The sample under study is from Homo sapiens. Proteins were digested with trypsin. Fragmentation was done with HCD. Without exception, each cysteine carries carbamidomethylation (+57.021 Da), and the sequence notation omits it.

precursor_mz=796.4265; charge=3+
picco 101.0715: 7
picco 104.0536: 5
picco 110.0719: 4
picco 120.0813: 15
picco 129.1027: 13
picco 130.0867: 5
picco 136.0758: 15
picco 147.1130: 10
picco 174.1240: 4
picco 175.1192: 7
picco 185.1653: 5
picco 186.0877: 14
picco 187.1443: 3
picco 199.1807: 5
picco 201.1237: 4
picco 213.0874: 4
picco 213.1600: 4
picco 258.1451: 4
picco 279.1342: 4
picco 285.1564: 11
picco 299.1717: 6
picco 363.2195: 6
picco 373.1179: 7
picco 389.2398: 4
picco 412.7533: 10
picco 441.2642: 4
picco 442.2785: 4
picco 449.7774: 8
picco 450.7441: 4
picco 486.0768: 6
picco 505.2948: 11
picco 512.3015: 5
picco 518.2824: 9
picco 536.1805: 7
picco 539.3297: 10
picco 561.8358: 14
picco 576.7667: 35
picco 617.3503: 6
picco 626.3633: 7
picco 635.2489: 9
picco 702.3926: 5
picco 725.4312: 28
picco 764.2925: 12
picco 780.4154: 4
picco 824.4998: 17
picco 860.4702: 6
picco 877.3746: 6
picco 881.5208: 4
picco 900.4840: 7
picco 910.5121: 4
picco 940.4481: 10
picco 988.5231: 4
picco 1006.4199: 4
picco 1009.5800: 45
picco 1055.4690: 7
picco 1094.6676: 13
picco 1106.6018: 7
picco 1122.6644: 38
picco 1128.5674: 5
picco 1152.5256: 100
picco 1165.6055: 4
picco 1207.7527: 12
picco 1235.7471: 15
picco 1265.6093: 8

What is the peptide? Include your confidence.
IRDQLVVGQLIPDCYVELEK - near certain, 99%

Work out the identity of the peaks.
1152.53 is y9; 1009.58 is b9; 1122.66 is b10; 576.77 is y9++; 725.43 is b6; 824.50 is b7; 1235.75 is b11; 136.08 is imm. Y; 561.84 is b10++; 186.09 is internal-GQ; 129.10 is y1-H2O; 1094.67 is a10; 764.29 is internal-PDCYVE; 1207.75 is a11; 285.16 is internal-VGQ; 505.29 is b9++; 147.11 is y1; 940.45 is y7; 412.75 is b7++; 518.28 is y4; 635.25 is internal-PDCYV; 1265.61 is y10; 626.36 is b5; 373.12 is internal-PDC; 101.07 is imm. Q; 536.18 is internal-PDCY; 1055.47 is y8; 299.17 is internal-GQL; 617.35 is y5; 363.22 is b6++; 185.17 is internal-LV-CO; 130.09 is y1-NH3; 213.09 is internal-PD; 441.26 is b8++; 213.16 is internal-LV; 881.52 is b8; 258.15 is y2-H2O; 780.42 is y6; 389.24 is y3

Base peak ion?
The identity of the m/z 1152.5256 peak is y9: the last 9 residues (PDCYVELEK), charge 1+.

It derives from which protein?
Leucine-rich repeat serine/threonine-protein kinase 2 (LRRK2, Q5S007), residues 1513 to 1532.

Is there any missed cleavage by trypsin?
Yes: after R2 (1 in all).

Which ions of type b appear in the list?
b5, b6, b7, b8, b9, b10 and b11.